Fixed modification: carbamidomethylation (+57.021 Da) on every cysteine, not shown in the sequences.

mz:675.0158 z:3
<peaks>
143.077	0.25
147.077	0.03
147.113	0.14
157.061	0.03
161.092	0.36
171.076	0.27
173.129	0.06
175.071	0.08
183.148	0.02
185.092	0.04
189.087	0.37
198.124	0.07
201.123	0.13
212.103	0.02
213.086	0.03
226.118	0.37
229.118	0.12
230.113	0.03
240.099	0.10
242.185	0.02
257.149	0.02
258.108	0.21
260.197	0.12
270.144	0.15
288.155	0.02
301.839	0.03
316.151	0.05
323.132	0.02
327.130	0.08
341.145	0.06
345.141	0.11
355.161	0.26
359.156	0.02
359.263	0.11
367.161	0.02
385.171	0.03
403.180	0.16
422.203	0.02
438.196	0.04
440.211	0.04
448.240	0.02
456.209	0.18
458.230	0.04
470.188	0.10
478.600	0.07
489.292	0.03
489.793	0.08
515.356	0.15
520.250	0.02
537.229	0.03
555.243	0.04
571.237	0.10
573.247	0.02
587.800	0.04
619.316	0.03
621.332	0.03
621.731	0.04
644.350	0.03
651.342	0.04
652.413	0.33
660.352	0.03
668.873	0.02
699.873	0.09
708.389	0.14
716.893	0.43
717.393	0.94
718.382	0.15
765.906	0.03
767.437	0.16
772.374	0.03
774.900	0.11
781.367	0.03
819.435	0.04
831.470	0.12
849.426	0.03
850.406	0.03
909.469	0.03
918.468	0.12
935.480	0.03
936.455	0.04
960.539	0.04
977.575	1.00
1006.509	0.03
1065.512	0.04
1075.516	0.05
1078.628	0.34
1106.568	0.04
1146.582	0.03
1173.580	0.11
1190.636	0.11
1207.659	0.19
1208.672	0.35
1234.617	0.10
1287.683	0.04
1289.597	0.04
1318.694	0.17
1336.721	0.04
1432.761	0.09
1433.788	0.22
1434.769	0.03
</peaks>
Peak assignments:
y1	147.113
y2	260.197
y3	359.263
y5	515.356
y6	652.413
y7	767.437
y9	977.575
y9++	489.292
y10	1078.628
y11	1207.659
y13	1432.761
y13++	716.893
b2	189.087
y2-H2O	242.185
y9-NH3	960.539
y11-NH3	1190.636
y12-NH3	1318.694
y13-NH3++	708.389
y14-NH3++	765.906
y17-NH3++	909.469
b2-H2O	171.076
b3-H2O	258.108
b4-H2O	345.141
b5-H2O	458.230
b6-H2O	573.247
a2	161.092
SS-CO internal	147.077
SS-H2O internal	157.061
SL-CO internal	173.129
SS internal	175.071
DP-CO internal	185.092
PQ-CO internal	198.124
SL internal	201.123
DP internal	213.086
PQ internal	226.118
LD internal	229.118
SSL-H2O internal	270.144
SSL internal	288.155
SLD internal	316.151
DPQ internal	341.145
PQE internal	355.161
QET internal	359.156
SSLD internal	403.180
PQET internal	456.209
DPQE internal	470.188
PIDHG internal	520.250
PIDHGV internal	619.316
Match: STSSLDPQETPIDHGVVLK
Probability correct: 99%
Lower-ranked matches: nothing close
Modifications: none
Molecular formula: C87H143N23O32
Calculated monoisotopic mass: 2022.0269 Da
Bond coverage: 11 of 18
From protein: Xylosidase/arabinosidase (SMACR_06817, A0A8S8ZLJ4)
Taxon: Sordaria macrospora
Observed mass: 2022.026 Da
Cleavage: one end was not made by the enzyme
Residues the ladder does not order: S1-T2, S3-D6, P7-Q8, P11-I12, G15-V16

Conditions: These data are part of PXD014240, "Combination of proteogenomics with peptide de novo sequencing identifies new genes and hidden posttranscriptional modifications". Taxonomy: Sordaria macrospora. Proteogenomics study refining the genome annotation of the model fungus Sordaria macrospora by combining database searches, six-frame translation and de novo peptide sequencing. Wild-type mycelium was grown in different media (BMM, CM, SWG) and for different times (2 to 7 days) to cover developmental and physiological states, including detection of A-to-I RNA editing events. The sample was digested using trypsin.